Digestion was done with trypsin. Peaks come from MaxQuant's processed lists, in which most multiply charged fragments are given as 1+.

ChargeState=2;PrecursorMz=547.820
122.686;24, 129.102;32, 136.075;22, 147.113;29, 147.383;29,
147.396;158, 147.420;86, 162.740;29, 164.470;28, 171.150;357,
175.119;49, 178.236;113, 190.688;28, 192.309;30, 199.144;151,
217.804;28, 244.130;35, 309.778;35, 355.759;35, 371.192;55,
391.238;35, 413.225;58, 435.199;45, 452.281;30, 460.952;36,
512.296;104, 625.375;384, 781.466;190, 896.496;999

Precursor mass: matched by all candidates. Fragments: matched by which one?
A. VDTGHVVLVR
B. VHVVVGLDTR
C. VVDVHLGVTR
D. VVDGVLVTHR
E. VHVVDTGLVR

Selected: D, VVDGVLVTHR.

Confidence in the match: almost certain
What each peak is: 175.119 y(1)+ +R; 413.225 y(3)+ +TH; 512.296 y(4)+ +V; 625.375 y(5)+ +L; 781.466 y(7)+ +GV; 391.238 y(7)++; 896.496 y(8)+ +D; 199.144 b(2)+ +VV; 371.192 b(4)+ +DG; 171.150 a(2)+